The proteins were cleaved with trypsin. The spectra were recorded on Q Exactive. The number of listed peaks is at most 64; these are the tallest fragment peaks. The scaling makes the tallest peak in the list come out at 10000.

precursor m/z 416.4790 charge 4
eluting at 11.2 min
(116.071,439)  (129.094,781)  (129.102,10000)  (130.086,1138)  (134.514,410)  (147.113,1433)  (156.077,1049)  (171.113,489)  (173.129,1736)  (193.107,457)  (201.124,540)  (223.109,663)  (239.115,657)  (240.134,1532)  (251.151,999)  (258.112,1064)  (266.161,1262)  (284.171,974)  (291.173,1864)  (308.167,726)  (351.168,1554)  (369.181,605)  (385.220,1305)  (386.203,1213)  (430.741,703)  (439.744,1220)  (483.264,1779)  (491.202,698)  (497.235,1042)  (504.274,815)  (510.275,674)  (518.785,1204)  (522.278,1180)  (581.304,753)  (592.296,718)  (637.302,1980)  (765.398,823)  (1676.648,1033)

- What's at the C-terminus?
  The residue is lysine (K).

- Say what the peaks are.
  y1+ (147.113), y2+ (284.171), y3+ (385.220), y4+ (522.278), y5+ (637.302), y6+ (765.398), y7++ (439.744), y8++ (483.264), y9++ (518.785), b3+ (386.203), y1-H2O+ (129.102), y1-NH3+ (130.086), y2-H2O+ (266.161), y4-H2O+ (504.274), y7-H2O++ (430.741), y9-NH3++ (510.275), b2-NH3+ (240.134), b3-NH3+ (369.181), b4-NH3+ (497.235), SL-CO internal (173.129), SL internal (201.124), HT internal (239.115), DHTH internal (491.202)

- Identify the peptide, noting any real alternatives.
  QKEQLASLKDHTHK (99%)

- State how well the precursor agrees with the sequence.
  Using the theoretical m/z of 416.4785, one obtains an error of +1.2 ppm.

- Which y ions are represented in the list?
  y1, y2, y3, y4, y5, y6, y7, y8 and y9.

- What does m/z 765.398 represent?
  That's y6+ at m/z 765.398, in other words the last 6 residues (KDHTHK), charge 1+.

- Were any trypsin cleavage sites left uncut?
  Yes: after K2 and K9 (2 in all).